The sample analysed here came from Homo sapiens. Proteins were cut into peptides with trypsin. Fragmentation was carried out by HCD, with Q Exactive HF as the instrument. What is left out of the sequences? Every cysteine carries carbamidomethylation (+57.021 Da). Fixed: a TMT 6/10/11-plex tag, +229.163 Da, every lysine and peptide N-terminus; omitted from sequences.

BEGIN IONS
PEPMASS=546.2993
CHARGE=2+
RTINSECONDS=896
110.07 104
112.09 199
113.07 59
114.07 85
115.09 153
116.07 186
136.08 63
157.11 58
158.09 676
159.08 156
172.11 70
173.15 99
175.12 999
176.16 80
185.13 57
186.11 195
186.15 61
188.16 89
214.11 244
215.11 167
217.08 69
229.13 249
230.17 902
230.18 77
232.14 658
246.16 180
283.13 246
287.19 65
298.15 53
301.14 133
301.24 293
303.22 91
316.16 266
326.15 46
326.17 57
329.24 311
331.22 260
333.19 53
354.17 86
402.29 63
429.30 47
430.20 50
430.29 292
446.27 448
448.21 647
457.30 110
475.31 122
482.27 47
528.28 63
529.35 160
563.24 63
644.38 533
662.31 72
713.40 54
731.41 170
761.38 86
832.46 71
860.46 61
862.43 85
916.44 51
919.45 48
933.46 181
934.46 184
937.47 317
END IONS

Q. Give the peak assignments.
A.
- 112.09: R-NH3 immonium
- 157.11: y1-H2O
- 158.09: y1-NH3
- 175.12: y1
- 215.11: y2-NH3
- 217.08: int SE
- 230.17: intact tag
- 232.14: y2
- 303.22: a1
- 331.22: b1
- 402.29: a2
- 430.20: y4-H2O
- 430.29: b2
- 448.21: y4
- 529.35: b3
- 563.24: y5
- 644.38: b4
- 662.31: y6
- 713.40: b5-H2O
- 731.41: b5
- 761.38: y7
- 832.46: a6
- 860.46: b6

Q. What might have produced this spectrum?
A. TVVDSEGR (99%)

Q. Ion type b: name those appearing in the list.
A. b1, b2, b3, b4, b5 and b6.

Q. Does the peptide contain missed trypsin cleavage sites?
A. No.